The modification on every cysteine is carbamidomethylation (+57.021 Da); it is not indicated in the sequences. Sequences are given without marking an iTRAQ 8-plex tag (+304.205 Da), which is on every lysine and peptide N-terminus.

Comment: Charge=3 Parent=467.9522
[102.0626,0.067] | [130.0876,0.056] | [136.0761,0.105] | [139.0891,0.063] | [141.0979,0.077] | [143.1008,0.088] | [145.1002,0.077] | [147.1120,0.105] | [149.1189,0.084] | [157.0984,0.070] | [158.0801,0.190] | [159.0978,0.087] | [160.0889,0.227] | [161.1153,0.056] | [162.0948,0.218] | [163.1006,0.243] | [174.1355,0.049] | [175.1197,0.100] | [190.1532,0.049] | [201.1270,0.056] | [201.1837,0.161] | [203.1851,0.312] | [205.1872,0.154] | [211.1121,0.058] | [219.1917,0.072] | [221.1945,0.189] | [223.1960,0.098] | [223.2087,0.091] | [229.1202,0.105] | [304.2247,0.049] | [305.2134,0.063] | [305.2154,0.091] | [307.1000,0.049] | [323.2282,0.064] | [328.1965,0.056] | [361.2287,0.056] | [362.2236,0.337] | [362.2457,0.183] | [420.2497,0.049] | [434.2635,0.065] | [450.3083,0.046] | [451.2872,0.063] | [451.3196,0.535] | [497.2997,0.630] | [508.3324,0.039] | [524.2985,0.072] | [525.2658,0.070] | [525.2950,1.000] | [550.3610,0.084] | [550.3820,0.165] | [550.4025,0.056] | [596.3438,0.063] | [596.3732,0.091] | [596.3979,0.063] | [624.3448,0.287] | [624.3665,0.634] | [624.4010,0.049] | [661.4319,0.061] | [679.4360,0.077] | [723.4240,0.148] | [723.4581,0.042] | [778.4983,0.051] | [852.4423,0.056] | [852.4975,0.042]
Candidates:
* GYVVEVK (98%)
Intensity explained: 40%
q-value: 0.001
Protein match: Titin (TTN, A0ABI8A553)
Organism: Felis catus
Order taken from the database: G1-Y2
Annotation: y1+ at 451.3196, y2+ at 550.3820, y3+ at 679.4360, y4+ at 778.4983, b2+ at 525.2950, b3+ at 624.3665, b4+ at 723.4240, a2+ at 497.2997, a3+ at 596.3732, imm(Y) at 136.0761, whole tag at 305.2134

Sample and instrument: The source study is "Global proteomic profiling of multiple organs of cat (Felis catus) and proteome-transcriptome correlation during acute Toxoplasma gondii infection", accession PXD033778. The sample is from Felis catus. The sample: time: 7 days post-infection. The peptides result from digestion with trypsin. The data come from TripleTOF 5600.